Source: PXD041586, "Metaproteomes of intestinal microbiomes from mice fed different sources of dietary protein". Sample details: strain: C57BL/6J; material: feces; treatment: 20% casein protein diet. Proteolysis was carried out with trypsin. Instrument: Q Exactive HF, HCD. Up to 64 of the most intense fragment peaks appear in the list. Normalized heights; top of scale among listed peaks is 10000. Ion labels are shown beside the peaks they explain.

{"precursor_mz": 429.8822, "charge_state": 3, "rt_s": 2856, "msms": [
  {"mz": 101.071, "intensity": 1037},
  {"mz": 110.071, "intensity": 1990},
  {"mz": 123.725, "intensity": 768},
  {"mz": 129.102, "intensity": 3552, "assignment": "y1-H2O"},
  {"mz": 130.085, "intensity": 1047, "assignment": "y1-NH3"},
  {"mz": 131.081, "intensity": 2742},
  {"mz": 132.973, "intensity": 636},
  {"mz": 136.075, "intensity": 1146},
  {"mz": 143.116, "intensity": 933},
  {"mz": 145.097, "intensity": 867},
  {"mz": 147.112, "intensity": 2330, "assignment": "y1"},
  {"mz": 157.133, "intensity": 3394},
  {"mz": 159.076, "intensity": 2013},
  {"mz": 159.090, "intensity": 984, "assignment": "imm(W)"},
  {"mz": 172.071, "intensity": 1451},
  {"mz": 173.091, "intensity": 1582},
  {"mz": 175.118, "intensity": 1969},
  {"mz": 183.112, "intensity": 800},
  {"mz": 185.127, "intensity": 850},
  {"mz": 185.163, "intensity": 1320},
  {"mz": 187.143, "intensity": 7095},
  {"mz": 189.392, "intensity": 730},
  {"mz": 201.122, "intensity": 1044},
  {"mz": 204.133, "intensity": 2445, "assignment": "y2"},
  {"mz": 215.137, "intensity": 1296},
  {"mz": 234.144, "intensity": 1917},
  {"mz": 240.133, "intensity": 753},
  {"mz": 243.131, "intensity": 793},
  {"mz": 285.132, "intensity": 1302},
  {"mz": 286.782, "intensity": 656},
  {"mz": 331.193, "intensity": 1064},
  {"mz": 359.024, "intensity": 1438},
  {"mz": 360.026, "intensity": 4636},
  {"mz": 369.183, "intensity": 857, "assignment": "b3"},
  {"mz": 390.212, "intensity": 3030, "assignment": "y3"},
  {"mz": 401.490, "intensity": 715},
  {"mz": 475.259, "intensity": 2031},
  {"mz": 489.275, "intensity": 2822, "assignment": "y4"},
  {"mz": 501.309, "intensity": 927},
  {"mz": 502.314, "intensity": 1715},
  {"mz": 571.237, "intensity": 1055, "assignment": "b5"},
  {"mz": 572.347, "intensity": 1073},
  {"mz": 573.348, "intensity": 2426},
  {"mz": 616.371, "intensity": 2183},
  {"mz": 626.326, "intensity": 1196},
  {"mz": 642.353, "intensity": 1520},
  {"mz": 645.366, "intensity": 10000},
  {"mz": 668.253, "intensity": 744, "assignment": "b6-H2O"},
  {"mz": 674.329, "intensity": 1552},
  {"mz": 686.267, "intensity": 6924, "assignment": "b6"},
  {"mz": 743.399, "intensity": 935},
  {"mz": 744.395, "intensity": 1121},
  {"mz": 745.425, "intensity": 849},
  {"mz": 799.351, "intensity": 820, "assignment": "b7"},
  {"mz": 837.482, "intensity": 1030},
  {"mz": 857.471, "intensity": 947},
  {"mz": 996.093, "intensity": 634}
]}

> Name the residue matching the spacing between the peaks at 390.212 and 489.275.
Peak-to-peak difference 99.063; matches valine (V), residue mass 99.068.

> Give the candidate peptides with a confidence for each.
RPDSDDIVWGK 99%

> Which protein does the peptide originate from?
Sucrase-isomaltase, intestinal (Mgam2-ps, A0A571BDS5, Mus musculus), residues 1305 to 1315.